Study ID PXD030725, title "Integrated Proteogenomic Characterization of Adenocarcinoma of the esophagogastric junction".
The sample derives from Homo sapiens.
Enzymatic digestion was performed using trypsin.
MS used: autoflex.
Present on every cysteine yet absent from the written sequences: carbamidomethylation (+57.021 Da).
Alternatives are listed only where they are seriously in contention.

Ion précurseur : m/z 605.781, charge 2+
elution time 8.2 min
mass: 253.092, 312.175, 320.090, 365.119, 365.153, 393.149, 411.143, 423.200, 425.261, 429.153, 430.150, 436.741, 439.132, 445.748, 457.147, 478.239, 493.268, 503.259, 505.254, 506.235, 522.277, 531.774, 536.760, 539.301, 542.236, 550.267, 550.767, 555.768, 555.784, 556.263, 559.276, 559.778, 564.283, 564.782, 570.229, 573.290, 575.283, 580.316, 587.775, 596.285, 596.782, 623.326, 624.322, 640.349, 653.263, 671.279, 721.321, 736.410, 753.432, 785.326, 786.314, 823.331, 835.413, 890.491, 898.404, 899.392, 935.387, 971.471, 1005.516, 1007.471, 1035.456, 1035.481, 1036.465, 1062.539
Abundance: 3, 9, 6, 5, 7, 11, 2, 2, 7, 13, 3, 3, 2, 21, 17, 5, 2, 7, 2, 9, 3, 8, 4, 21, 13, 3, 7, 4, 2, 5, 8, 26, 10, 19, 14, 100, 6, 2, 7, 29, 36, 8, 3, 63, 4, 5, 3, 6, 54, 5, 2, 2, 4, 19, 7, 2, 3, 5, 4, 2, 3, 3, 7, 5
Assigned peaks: 312.175 y2+, 425.261 y3+, 539.301 y4+, 640.349 y5+, 753.432 y6+, 890.491 y7+, 445.748 y7++, 1005.516 y8+, 503.259 y8++, 1062.539 y9+, 531.774 y9++, 320.090 b3+, 457.147 b4+, 570.229 b5+, 671.279 b6+, 785.326 b7+, 898.404 b8+, 1035.456 b9+, 522.277 y4-NH3+, 623.326 y5-NH3+, 736.410 y6-NH3+, 436.741 y7-H2O++, 393.149 b4-CH4SO+, 439.132 b4-H2O+, 506.235 b5-CH4SO+, 653.263 b6-H2O+, 721.321 b7-CH4SO+, 429.153 a4+, 542.236 a5+, 1007.471 a9+, 573.290 parent-CH4SO++, 596.285 parent-H2O++, 596.782 parent-NH3++, 253.092 DH internal, 423.200 GDHL internal, 1036.465 b9+ 13C
Suggested sequence: M[+15.9949]GDHLTNLHR via the M+1 peak
Probability: 90%
Chemical formula: C49H80N18O16S; Calculated monoisotopic mass: 1208.5720 Da; Intensity explained: 78%; Taxon: Homo sapiens; Neutral mass: 1209.547 Da (M+1 peak); Order not fixed by the main ion series: none